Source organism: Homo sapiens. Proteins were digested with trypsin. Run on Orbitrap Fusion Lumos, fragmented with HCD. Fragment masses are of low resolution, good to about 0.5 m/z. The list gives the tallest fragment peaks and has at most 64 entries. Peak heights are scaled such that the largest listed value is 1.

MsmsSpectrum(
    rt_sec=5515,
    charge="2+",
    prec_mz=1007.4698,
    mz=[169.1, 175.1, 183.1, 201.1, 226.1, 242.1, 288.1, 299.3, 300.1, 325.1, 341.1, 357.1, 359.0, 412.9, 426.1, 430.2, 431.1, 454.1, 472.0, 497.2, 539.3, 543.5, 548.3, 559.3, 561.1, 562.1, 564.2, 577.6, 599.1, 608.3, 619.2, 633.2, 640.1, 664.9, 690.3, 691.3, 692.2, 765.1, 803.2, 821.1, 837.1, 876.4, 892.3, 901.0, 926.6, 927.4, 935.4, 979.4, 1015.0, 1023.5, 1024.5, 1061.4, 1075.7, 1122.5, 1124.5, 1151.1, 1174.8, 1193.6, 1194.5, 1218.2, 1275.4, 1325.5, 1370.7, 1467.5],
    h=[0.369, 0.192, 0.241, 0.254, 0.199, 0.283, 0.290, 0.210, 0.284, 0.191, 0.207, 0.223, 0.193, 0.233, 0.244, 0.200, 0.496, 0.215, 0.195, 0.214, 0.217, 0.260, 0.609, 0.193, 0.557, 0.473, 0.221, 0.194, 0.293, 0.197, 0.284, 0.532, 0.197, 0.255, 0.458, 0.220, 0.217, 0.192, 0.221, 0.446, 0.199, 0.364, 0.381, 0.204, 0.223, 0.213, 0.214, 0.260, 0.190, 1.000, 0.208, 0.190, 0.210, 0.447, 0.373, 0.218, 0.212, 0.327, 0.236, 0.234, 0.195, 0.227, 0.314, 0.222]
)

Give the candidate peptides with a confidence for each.
[Acetyl]-SASSDAEMAVFGEAAPYLR
Match probability: 99%
Runners-up: none in contention

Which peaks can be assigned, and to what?
y1 (175.1), b2-H2O (183.1), b2 (201.1), y2 or b3 (288.1), b4-H2O (357.1), b5-H2O (472.0), y4 (548.3), b6 (561.1), y5 (619.2), y6 (690.3), y6 iso1 (691.3), b8-H2O (803.2), b8 (821.1), y8 (876.4), b9 (892.3), y9 (1023.5), y9 iso1 (1024.5), y10 (1122.5), y11 (1193.6), y11 iso1 (1194.5)

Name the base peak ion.
m/z 1023.5 is labelled y9, which refers to the last 9 residues (FGEAAPYLR), charge 1+.

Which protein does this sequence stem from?
Myosin-8 (MYH8, P13535), residues 2 to 20.

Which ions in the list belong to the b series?
b2, b6, b8 and b9.